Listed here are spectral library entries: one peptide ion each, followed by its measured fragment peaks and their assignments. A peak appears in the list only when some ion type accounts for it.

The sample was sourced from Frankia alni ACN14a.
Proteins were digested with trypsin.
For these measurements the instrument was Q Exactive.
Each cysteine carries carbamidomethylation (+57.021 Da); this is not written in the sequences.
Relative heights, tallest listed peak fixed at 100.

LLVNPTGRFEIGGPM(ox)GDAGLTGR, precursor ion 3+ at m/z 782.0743
175.12 13 y1
185.16 12 internal LV-CO
186.12 7 internal VN-CO
199.18 79 a2
213.16 14 internal LV
214.12 16 internal VN
227.18 100 b2
228.14 6 internal IGG
326.24 12 b3
333.19 9 y3
440.29 8 b4
463.74 6 y10-CH4SO++
495.74 37 y10++
503.30 13 y5
524.25 12 y11++
574.33 54 y6
689.35 12 y7
829.42 6 y9-CH4SO
853.92 7 y17++
893.41 9 y9
904.44 10 y18++
912.46 7 b18-H2O++
920.97 67 y19-CH4SO++
926.46 8 y10-CH4SO
943.96 6 y19-H2O++
944.46 11 y19-NH3++
952.97 90 y19++
977.99 49 y20-CH4SO++
990.47 7 y10
1009.99 51 y20++
1027.52 35 y21-CH4SO++
1040.51 9 y12-CH4SO
1059.52 34 y21++
1104.51 12 y12
1127.62 14 b10
1240.70 6 b11
1297.74 7 b12
1354.75 12 b13
How sure: 99%

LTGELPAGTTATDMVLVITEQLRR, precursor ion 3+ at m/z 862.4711
187.07 3 internal GE
187.14 4 a2
197.13 1 b2-H2O
215.14 6 b2
226.12 1 internal PAG
243.13 4 internal EL
254.15 5 b3-H2O
270.11 1 internal TGE-H2O
272.16 2 b3
288.12 11 internal TGE
300.16 6 internal GEL
373.21 5 a4
383.19 5 b4-H2O
401.20 17 b4
486.29 5 a5
496.28 2 b5-H2O
514.29 4 b5
572.36 1 y4
679.40 9 y11++
787.44 1 y13++
787.94 2 y13++ M+1
822.96 3 y14++
873.48 5 y15++
898.51 1 y7-NH3
924.01 4 y16++
943.51 1 y17-H2O++
952.52 14 y17++
988.04 10 y18++
997.57 1 y8-NH3
1027.56 7 y19-H2O++
1036.56 100 y19++
1093.11 8 y20++
1110.66 2 y9-NH3
1157.62 1 y21++
1186.14 6 y22++
1357.80 3 y11
How sure: 99%

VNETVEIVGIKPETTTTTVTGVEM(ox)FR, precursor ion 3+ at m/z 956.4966
197.09 8 b2-NH3
201.12 7 internal TV
214.12 28 b2
244.09 16 internal NE
327.13 16 internal NET-H2O
330.17 7 internal ETV
343.16 20 b3
345.14 9 internal NET
426.20 31 b4-H2O
427.19 10 b4-NH3
444.21 20 b4
469.22 8 y3
525.26 16 b5-H2O
534.27 8 y4-CH4SO
543.27 12 b5
598.26 20 y4
654.31 11 b6-H2O
655.30 7 b6-NH3
672.32 16 b6
690.36 34 y6-CH4SO
697.33 14 y5
754.35 61 y6
767.39 12 b7-H2O
768.38 12 b7-NH3
785.40 20 b7
791.41 56 y7-CH4SO
843.41 8 y15++
855.40 100 y7
866.46 8 b8-H2O
875.46 7 y16-CH4SO++
875.95 9 y16-CH4SO++ M+1
884.47 7 b8
890.47 22 y8-CH4SO
907.45 23 y16++
941.49 12 b9
954.47 31 y8
960.51 6 y18-CH4SO++
991.52 17 y9-CH4SO
992.52 26 y18++
1042.04 14 y19++
1054.58 8 b10
1055.52 31 y9
1092.57 14 y10-CH4SO
1098.59 9 y20++
1156.57 20 y10
1163.11 21 y21++
1212.65 9 y22++
1257.61 12 y11
1621.81 29 y15-CH4SO
1685.81 49 y15
1813.91 7 y16
How sure: 99%

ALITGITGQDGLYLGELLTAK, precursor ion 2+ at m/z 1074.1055
157.13 28 a2
185.13 60 b2
197.13 13 internal IT-H2O
215.14 40 internal IT
218.15 19 y2
254.15 19 internal ITG-H2O
272.16 39 internal ITG
286.18 9 internal LTA
287.13 9 internal TGQ
298.21 30 b3
300.16 11 internal LGE
319.20 54 y3
373.21 18 internal TGIT
385.25 11 internal LITG
399.26 28 b4
402.16 10 internal TGQD
428.29 38 a5
432.28 34 y4
438.27 50 b5-H2O
456.28 95 b5
541.37 20 a6
545.37 40 y5
551.36 11 b6-H2O
569.37 25 b6
652.41 9 b7-H2O
670.42 14 b7
674.42 13 y6
731.43 84 y7
844.52 53 y8
1007.58 65 y9
1120.66 12 y10
1177.68 62 y11
1292.71 50 y12
1403.75 13 y13-NH3
1420.77 14 y13
1460.77 9 y14-NH3
1477.79 76 y14
1561.82 12 y15-NH3
1578.84 100 y15
1691.92 11 y16
1748.95 26 y17
1850.01 17 y18
How sure: 99%